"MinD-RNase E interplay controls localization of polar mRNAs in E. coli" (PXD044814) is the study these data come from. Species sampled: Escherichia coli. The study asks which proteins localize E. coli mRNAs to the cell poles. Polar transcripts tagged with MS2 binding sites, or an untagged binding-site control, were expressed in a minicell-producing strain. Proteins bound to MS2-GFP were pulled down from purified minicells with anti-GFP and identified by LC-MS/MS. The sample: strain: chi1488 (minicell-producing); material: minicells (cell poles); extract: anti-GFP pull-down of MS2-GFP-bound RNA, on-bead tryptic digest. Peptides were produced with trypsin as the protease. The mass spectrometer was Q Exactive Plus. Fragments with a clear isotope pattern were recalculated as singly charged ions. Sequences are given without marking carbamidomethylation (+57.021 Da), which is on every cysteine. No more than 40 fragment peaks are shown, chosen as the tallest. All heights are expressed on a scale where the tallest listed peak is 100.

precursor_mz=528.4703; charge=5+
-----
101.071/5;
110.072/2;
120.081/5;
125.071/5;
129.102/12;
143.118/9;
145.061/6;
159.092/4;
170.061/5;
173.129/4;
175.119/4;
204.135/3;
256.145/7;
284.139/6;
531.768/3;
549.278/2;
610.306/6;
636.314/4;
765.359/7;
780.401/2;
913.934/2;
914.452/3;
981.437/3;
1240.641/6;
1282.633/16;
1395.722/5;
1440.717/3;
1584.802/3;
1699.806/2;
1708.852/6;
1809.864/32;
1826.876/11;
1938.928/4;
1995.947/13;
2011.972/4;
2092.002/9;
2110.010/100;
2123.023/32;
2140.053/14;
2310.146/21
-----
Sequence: ISGAGIQESHVHDVTITKESPNYR (confidence 0.90)
PTMs: none; Elemental formula: C113H180N34O39; Theoretical neutral mass: 2637.3147 Da; Precursor mass error: +0.2 ppm; Backbone bonds with an ion: 8 of 23; From protein: Inosine-5'-monophosphate dehydrogenase (guaB, P0ADG8); Position in protein: 462-485; Organism: Escherichia coli
Identified fragments: immonium Q = 101.071; immonium H = 110.072; a2 = 173.129; y1 = 175.119; b11-NH3++ = 531.768; y4 = 549.278; y5 = 636.314; y6 = 765.359; y13++ = 780.401; y17 = 2011.972; y18-NH3 = 2123.023; y18 = 2140.053; y20 = 2310.146